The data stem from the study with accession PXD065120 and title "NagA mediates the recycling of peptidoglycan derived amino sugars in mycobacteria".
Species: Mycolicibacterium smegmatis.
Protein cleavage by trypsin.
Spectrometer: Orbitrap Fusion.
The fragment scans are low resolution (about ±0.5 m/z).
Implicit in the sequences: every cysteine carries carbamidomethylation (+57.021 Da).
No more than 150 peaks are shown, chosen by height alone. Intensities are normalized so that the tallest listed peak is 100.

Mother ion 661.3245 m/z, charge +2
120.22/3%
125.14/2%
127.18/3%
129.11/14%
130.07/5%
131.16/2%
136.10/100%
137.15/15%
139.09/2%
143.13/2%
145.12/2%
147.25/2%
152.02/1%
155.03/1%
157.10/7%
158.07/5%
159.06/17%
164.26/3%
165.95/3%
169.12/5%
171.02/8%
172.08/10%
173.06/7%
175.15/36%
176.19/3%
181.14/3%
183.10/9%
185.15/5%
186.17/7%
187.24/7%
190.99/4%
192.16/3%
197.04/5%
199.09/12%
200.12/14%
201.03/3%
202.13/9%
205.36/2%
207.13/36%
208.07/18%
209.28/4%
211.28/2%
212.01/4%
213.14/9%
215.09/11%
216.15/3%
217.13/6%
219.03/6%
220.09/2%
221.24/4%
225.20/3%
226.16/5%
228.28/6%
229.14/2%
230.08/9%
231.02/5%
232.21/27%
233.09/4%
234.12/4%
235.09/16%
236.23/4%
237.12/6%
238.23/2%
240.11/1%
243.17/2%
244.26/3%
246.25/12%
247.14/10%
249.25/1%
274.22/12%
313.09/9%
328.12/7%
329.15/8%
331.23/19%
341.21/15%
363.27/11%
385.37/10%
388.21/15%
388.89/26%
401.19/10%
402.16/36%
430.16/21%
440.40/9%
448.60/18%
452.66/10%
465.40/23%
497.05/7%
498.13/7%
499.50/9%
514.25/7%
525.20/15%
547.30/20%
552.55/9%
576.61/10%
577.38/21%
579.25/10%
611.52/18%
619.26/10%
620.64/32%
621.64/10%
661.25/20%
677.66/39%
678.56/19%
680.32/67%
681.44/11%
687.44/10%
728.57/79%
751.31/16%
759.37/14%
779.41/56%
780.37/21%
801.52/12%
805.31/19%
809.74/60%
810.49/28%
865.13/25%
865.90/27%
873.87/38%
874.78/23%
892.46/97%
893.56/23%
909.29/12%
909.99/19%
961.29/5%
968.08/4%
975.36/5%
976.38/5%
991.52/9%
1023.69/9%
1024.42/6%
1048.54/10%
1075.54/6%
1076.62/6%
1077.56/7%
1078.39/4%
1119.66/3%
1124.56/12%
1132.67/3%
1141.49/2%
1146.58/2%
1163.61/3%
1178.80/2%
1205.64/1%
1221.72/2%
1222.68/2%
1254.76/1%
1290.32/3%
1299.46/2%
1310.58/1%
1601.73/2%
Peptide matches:
1) TGDGVLVTMTDGR	0.99
Modified residues: none; Calculated monoisotopic mass: 1320.6344 Da; Mass error: +0.1 ppm; Backbone bonds with an ion: 9 of 12; Taxon: Mycolicibacterium smegmatis; Observed mass: 1320.634 Da
Marked peaks: y1-H2O (157.10), b2 (159.06), y1 (175.15), y2-NH3 (215.09), y2 (232.21), a3 (246.25), b3 (274.22), b4-H2O (313.09), y3-H2O (329.15), b4 (331.23), a5 (402.16), b5 (430.16), b6-H2O or y10^2 (525.20), y5 (579.25), y6 (680.32), y6 iso1 (681.44), y7 (779.41), y7 iso1 (780.37), y8 (892.46), y8 iso1 (893.56), y9 (991.52), y10 (1048.54), a12 (1119.66), y11-NH3 (1146.58), y11 (1163.61)